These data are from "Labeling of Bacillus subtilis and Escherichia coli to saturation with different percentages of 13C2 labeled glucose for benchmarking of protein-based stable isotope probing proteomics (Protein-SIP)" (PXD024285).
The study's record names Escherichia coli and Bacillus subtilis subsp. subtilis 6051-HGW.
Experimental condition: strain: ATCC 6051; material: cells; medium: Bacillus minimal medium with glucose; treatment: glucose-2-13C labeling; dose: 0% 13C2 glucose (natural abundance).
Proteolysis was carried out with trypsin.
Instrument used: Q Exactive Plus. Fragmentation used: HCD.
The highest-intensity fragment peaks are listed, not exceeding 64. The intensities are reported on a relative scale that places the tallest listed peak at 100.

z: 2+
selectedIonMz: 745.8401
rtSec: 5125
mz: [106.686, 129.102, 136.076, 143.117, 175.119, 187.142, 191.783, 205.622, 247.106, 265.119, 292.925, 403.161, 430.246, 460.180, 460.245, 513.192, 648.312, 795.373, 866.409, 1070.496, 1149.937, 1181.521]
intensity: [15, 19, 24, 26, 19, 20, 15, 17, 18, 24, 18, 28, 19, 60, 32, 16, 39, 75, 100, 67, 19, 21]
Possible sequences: {"EYQGFAFGMGVER": "99%"}
Formula: C67H95N17O20S
Bond coverage: 6 of 12
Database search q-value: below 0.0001
From protein: Phenylalanine--tRNA ligase alpha subunit (pheS, P17921)
Position in protein: 304-316
Taxon: Bacillus subtilis
Neutral mass: 1489.666 Da
Order taken from the database: E1-Q3, G4-F5, G8-M9, G10-E12
Assigned peaks:
- y1 +R, 175.12
- y4 +GVE, 460.25
- y6 +GM, 648.31
- y7 +F, 795.37
- y8 +A, 866.41
- y10 +GF, 1070.50
- y11-NH3, 1181.52
- b3-H2O, 403.16
- b4-H2O, 460.18
- a2, 265.12
- immonium Y, 136.08